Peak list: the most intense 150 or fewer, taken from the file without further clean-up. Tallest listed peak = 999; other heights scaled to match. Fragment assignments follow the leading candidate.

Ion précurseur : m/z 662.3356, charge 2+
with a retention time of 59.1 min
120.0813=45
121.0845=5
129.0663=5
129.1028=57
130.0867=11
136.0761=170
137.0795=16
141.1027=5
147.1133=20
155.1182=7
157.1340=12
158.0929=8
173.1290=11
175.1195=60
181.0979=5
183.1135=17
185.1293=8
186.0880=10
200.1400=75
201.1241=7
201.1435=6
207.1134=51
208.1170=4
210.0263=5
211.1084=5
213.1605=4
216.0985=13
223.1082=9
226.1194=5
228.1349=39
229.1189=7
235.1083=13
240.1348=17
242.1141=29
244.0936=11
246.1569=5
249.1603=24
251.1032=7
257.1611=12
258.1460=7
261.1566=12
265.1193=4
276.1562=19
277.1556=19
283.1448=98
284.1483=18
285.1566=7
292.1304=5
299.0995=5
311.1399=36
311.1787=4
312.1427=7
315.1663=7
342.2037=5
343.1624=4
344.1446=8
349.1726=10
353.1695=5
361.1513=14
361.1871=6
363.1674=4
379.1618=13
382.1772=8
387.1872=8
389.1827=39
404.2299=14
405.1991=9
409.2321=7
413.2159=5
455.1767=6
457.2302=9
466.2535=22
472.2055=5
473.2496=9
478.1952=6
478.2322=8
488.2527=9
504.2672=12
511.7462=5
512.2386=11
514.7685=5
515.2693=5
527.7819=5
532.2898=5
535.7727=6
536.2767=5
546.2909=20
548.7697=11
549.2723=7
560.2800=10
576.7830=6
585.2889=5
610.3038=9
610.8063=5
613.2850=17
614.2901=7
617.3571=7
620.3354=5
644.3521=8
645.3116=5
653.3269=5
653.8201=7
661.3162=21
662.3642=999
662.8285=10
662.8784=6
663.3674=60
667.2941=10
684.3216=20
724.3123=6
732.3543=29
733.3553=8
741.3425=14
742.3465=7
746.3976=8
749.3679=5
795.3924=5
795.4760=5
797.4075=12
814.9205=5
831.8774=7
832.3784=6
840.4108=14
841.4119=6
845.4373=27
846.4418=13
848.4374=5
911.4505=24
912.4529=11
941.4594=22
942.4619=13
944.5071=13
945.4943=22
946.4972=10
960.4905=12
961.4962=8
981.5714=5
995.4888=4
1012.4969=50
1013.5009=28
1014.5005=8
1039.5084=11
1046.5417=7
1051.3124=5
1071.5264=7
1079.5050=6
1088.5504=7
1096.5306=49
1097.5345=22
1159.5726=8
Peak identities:
mz,ion
158.0929,y1-NH3
175.1195,y1
200.1400,a2
201.1435,a2 isotope
211.1084,b2-NH3
228.1349,b2
257.1611,a3
285.1566,b3
389.1827,int. LW[+31.9898]G
409.2321,y3
413.2159,b4
466.2535,y4
511.7462,y8-NH3++
548.7697,y9++
549.2723,y9++ isotope
653.3269,precursor-H2O++
653.8201,precursor-NH3++
667.2941,y5-NH3
684.3216,y5
797.4075,y6
911.4505,y7
912.4529,y7 isotope
1012.4969,b9
1013.5009,b9 isotope
1014.5005,b9 2nd isotope
1039.5084,y8
1079.5050,y9-NH3
1096.5306,y9
1097.5345,y9 isotope
Peptide: NLGQNLW[+31.9898]GPHR (prob. 0.90)
Chemical formula: C57H86N20O17 | Theoretical neutral mass: 1322.6480 Da | Precursor error: +6.5 ppm | Intensity explained: 18% | Bonds covered: 9 of 10 | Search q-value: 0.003 | Protein: Protein RCC2 (RCC2, Q9P258) | Protein positions: 131-141 | Protein's organism: Homo sapiens | Precursor neutral mass: 1322.657 Da | Residues whose order the peaks leave open: N1-L2

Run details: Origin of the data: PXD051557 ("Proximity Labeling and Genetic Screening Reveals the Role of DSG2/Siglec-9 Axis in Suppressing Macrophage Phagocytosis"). Species of origin: Homo sapiens. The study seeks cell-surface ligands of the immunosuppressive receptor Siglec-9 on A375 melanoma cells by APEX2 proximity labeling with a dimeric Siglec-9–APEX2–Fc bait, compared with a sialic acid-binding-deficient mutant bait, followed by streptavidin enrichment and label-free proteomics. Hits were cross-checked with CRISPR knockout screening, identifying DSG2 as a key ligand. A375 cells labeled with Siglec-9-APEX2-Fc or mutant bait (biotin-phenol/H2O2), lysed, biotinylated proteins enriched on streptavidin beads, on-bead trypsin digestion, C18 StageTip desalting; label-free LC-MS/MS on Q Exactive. Recorded for this sample: strain: A375 melanoma cell line; material: cells; extract: streptavidin enrichment of biotinylated proteins. Proteolysis was carried out with trypsin. Tandem mass spectra were obtained on Q Exactive by means of HCD fragmentation.